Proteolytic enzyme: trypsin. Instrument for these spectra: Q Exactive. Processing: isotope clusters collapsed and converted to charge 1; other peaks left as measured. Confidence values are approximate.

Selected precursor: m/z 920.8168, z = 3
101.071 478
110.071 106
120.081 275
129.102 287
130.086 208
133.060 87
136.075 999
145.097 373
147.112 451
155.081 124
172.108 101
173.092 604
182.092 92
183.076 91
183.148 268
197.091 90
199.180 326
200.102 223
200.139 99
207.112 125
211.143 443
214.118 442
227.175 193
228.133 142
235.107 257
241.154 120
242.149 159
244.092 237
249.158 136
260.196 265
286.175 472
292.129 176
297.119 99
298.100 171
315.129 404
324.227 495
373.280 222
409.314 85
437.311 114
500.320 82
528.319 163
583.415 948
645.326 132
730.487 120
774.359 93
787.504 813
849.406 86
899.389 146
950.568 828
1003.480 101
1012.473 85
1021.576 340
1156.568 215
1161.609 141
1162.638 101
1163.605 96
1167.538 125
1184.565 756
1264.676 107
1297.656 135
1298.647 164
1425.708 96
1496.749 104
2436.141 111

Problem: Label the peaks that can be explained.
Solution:
- y1+ +K, 147.112
- y2+ +I, 260.196
- y3+ +L, 373.280
- y5+ +PL, 583.415
- y6+ +F, 730.487
- y7+ +G, 787.504
- y8+ +Y, 950.568
- b2+ +TA, 173.092
- b3+ +I, 286.175
- b10+, 1184.565
- b11+ +L, 1297.656
- b12+ +Q, 1425.708
- b13+ +A, 1496.749
- y1-H2O+, 129.102
- y1-NH3+, 130.086
- b2-H2O+, 155.081
- b10-NH3+, 1167.538
- a2+, 145.097
- a10+, 1156.568
- int. QA-CO, 172.108
- int. PL-CO, 183.148
- int. IL-CO, 199.180
- int. QA, 200.102
- int. LN-CO, 200.139
- int. AY-CO, 207.112
- int. PL, 211.143
- int. IL, 227.175
- int. LN, 228.133
- int. AY, 235.107
- int. LQ, 242.149
- int. EN, 244.092
- int. AYG, 292.129
- int. QAD, 315.129
- int. PLL, 324.227
- int. PLLI, 437.311
- immonium Q, 101.071
- immonium H, 110.071
- immonium F, 120.081
- immonium Y, 136.075

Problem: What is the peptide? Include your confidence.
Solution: TAILNQHENYLQADQAYGFPLLIK
Estimated probability: 99%